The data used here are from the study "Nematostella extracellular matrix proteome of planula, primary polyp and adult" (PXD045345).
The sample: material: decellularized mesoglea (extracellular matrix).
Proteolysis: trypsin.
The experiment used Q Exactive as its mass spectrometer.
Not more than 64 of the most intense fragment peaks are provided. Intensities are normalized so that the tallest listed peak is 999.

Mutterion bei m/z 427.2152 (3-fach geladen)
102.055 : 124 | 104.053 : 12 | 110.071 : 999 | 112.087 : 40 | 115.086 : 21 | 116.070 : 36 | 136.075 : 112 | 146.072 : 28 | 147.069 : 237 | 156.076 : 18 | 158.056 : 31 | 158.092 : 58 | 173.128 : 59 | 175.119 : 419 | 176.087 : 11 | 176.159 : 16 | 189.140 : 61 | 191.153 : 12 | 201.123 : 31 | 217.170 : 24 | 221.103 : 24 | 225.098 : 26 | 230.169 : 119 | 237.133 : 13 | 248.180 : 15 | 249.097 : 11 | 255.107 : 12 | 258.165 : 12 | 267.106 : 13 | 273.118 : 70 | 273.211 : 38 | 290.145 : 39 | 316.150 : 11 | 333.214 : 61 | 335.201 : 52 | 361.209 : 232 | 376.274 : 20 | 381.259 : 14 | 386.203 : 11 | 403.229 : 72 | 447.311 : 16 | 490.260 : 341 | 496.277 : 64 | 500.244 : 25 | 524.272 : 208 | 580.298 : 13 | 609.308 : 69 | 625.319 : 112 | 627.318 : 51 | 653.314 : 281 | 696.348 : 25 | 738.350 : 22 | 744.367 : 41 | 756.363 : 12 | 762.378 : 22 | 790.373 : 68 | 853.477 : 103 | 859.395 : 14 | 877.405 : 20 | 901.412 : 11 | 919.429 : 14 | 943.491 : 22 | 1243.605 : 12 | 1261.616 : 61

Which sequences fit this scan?
#1 [TMT6plex]-MYEHSLDR, 0.99

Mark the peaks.
y1 175.119, y2 290.145, y3 403.229, y4 490.260, y5 627.318, y6 756.363, y7 919.429, b1 361.209, b2 524.272, b3 653.314, b4 790.373, b5 877.405, y1-NH3 158.092, y2-NH3 273.118, y3-NH3 386.203, y5-H2O 609.308, y6-H2O 738.350, y7-H2O 901.412, b5-H2O 859.395, a1 333.214, a2 496.277, a3 625.319, a4 762.378, int SL-CO 173.128, int SL 201.123, int HS 225.098, int EH-H2O 249.097, int EH 267.106, int SLD 316.150, imm. E 102.055, imm. M 104.053, imm. H 110.071, imm. R-NH3 112.087, imm. Y 136.075, tag ion 230.169

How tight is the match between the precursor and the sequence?
theoretical_mz=427.2149; error=+0.6 ppm.